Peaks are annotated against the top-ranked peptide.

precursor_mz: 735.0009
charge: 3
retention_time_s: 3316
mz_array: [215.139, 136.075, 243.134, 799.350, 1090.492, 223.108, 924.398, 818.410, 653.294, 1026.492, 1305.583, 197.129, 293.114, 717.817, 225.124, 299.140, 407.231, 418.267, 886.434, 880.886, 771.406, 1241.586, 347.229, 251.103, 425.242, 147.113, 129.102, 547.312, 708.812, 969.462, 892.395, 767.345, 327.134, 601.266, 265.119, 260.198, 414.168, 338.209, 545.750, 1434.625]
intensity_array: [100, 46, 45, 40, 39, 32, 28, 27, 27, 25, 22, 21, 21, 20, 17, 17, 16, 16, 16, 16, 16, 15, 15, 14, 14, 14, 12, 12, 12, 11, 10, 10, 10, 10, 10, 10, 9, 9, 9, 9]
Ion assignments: 129.10 = y(1)-H2O | 136.08 = imm(Y) | 147.11 = y(1) | 215.14 = a(2) | 223.11 = int SY-CO | 225.12 = b(2)-H2O | 243.13 = b(2) | 251.10 = int SY | 260.20 = y(2) | 265.12 = int YE-CO | 293.11 = int YE | 299.14 = int YY-CO | 327.13 = int YY | 338.21 = b(3)-H2O | 347.23 = y(3) | 414.17 = int SYY | 418.27 = y(4) | 425.24 = b(4)-H2O | 545.75 = y(10)^2 | 547.31 = y(5) | 601.27 = y(11)-NH3^2 | 653.29 = y(12)^2 | 708.81 = y(13)-H2O^2 | 717.82 = y(13)^2 | 767.35 = y(14)-CH4SO^2 | 771.41 = y(7) | 799.35 = y(14)^2 | 880.89 = y(15)^2 | 886.43 = y(8) | 892.40 = y(16)-CH4SO^2 | 924.40 = y(16)^2 | 1026.49 = y(10)-CH4SO | 1090.49 = y(10) | 1241.59 = y(12)-CH4SO | 1305.58 = y(12) | 1434.63 = y(13)
ID: ELISYYESQGM[Oxidation]DSHEASLK
Chance of being right: 0.99
Mods: oxidation on M11
Precursor error: +1.0 ppm
Share of listed intensity explained: 91%
Bonds covered: 14 of 18
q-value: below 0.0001

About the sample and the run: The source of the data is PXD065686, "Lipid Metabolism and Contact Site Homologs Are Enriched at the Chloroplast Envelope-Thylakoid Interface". The material is from Lathyrus oleraceus. Recorded for this sample: material: chloroplast membrane fraction; extract: sucrose gradient membrane fraction, in-gel tryptic digest. The digest was prepared with trypsin. MS instrument: Orbitrap Eclipse.